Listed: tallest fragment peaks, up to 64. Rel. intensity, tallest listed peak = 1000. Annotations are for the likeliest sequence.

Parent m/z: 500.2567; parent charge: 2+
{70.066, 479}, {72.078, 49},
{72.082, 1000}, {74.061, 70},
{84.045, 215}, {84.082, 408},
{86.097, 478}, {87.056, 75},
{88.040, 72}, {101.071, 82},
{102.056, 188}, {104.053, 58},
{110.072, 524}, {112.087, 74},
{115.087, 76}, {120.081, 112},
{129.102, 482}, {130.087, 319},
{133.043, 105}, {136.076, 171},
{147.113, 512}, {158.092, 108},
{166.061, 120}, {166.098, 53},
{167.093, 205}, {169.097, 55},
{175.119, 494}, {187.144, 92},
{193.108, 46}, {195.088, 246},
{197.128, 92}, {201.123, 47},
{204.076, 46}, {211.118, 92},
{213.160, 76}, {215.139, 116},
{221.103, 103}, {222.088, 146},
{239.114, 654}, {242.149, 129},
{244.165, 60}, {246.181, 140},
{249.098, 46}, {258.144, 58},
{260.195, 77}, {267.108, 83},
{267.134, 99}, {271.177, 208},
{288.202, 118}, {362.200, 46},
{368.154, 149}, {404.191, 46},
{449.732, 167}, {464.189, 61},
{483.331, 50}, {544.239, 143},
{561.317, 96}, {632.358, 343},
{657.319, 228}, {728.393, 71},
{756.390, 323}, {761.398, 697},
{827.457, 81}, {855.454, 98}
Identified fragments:
175.119 → y1
288.202 → y2
561.317 → y5
632.358 → y6
761.398 → y7
449.732 → y8^2
239.114 → b2
368.154 → b3
158.092 → y1-NH3
271.177 → y2-NH3
221.103 → b2-H2O
404.191 → b8-H2O^2
74.061 → a1
211.118 → a2
84.045 → E-H2O immonium
86.097 → L/I immonium
102.056 → E immonium
104.053 → M immonium
110.072 → H immonium
112.087 → R-NH3 immonium
Sequences that fit:
  THEAAMALR 0.99
Chemical formula: C41H70N14O13S; Calculated monoisotopic mass: 998.4967 Da; Share of listed intensity explained: 41%; Bonds covered: 6 of 8; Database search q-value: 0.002; Precursor neutral mass: 998.499 Da; Peptide ends: one end was not made by the enzyme

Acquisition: Cleaved with trypsin. Ion dissociation was performed by HCD.